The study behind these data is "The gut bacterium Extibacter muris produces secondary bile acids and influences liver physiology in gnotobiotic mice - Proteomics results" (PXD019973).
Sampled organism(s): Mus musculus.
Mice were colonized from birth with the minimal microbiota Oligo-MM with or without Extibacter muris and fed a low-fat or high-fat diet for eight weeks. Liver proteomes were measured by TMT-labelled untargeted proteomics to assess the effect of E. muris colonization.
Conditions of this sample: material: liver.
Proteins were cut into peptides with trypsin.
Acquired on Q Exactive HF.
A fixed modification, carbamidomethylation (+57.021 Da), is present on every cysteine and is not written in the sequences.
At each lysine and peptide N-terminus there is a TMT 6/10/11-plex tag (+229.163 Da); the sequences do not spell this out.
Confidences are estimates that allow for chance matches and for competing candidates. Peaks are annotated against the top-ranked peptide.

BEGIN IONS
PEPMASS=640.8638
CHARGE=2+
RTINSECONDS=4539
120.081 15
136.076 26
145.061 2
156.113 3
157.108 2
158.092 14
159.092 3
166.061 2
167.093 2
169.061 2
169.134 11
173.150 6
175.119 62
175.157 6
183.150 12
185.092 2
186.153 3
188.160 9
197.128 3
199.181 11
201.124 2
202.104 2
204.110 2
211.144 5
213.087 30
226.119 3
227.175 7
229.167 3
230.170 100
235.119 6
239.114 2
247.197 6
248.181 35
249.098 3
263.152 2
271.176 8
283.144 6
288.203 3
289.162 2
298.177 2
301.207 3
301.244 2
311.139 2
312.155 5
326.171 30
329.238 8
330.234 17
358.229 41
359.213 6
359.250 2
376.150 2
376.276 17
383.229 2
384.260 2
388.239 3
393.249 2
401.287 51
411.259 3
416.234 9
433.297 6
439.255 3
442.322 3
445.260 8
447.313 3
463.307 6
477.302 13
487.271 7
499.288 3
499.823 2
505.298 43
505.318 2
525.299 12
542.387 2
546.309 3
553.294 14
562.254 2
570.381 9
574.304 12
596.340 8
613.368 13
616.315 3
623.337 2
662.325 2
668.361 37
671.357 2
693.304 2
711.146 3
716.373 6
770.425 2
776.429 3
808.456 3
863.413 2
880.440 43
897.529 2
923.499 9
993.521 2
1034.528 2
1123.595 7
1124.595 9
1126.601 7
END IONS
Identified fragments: 175.119 -> y(1), 288.203 -> y(2), 401.287 -> y(3), 613.368 -> y(5), 776.429 -> y(6), 923.499 -> y(7), 358.229 -> b(1), 505.298 -> b(2), 668.361 -> b(3), 880.440 -> b(5), 993.521 -> b(6), 157.108 -> y(1)-H2O, 158.092 -> y(1)-NH3, 271.176 -> y(2)-NH3, 384.260 -> y(3)-NH3, 499.288 -> y(4)-NH3, 596.340 -> y(5)-NH3, 863.413 -> b(5)-NH3, 330.234 -> a(1), 477.302 -> a(2), 185.092 -> int PD-CO, 199.181 -> int LI-CO, 213.087 -> int PD, 227.175 -> int LI, 283.144 -> int FY-CO, 311.139 -> int FY, 326.171 -> int PDL, 376.150 -> int YPD, 439.255 -> int PDLI, 120.081 -> imm(F), 136.076 -> imm(Y), 230.170 -> tag ion
Candidate: QFYPDLIR
Reliability: secure
Other contenders: none close
Modified residues: only the fixed ones
Error: +0.2 ppm
Intensity explained: 64%
Cleavages seen: 6 of 7
Order not shown by the fragments: P4-D5